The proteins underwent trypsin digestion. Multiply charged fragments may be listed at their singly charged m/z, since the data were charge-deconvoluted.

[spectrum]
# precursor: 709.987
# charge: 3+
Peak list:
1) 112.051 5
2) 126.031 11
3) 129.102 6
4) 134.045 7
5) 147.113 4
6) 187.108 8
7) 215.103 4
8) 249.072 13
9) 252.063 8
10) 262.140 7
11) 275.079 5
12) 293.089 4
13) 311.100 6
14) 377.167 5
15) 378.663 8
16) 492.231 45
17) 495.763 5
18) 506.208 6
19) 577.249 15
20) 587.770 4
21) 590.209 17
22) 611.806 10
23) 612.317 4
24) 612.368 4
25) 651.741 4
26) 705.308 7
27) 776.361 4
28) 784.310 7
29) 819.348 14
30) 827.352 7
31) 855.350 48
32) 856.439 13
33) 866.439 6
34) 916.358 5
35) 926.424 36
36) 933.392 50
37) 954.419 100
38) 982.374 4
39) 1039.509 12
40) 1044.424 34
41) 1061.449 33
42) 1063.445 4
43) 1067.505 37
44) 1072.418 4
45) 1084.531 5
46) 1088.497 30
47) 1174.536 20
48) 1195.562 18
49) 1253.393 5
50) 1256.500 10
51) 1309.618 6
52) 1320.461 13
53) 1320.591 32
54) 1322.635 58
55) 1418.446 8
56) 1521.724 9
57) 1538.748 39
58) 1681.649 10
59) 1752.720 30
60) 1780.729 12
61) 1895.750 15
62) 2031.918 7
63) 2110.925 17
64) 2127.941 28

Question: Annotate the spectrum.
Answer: 147.113 [y1 +K], 262.140 [y2 +D], 377.167 [y3 +D], 506.208 [y4 +E], 577.249 [y5 +A], 705.308 [y6 +Q], 819.348 [y7 +N], 933.392 [y8 +N], 1061.449 [y9 +Q], 1174.536 [y10 +I], 587.770 [y10 2+], 1538.748 [y14], 590.209 [b4], 784.310 [b6 +PP], 855.350 [b7 +A], 954.419 [b8 +V], 1067.505 [b9 +I], 1195.562 [b10 +Q], 776.361 [b13 2+ +NNQ], 129.102 [y1-H2O], 916.358 [y8-NH3], 1044.424 [y9-NH3], 1521.724 [y14-NH3], 492.231 [b4-H3PO4], 856.439 [b8-H3PO4], 827.352 [a7], 926.424 [a8], 1039.509 [a9], 2127.941 [precursor]

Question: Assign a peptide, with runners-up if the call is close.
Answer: DRHT[Phospho]PPAVIQNNQAEDDK (very high)